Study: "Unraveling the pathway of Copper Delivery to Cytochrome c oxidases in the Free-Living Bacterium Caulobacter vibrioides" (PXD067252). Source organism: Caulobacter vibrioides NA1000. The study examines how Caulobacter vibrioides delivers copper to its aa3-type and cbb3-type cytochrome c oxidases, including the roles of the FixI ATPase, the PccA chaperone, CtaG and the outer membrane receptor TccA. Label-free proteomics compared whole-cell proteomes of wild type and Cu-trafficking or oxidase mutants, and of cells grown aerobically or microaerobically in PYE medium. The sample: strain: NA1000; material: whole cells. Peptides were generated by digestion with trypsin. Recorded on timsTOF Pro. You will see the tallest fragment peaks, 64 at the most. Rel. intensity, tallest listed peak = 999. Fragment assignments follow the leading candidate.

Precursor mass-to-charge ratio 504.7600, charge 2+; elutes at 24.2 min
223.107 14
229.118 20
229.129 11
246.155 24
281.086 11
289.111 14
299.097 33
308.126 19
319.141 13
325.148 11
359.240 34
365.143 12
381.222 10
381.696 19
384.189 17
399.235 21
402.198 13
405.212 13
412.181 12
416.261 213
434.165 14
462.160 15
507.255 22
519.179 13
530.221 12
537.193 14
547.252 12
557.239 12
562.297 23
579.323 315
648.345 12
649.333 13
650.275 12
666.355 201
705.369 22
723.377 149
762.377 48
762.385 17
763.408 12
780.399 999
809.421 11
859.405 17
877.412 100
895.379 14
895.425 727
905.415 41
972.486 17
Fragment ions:
  229.12 b2
  229.13 y2-NH3
  246.16 y2
  308.13 internal GSY
  325.15 b4-H2O
  359.24 y3
  365.14 internal GGSY
  381.70 y8-H2O++
  399.24 y4-NH3
  405.21 internal YGLA
  412.18 b5-H2O
  416.26 y4
  562.30 y5-NH3
  579.32 y5
  648.35 y6-H2O
  649.33 y6-NH3
  650.28 b7
  666.36 y6
  705.37 y7-H2O
  723.38 y7
  762.39 y8-H2O
  780.40 y8
  877.41 y9-H2O
  895.43 y9
Candidates, best first:
1) LDGGSYGLAR | possible, 50%
2) IDGGSYGLAR | possible, 50%
The sequence fits with Ile and with Leu.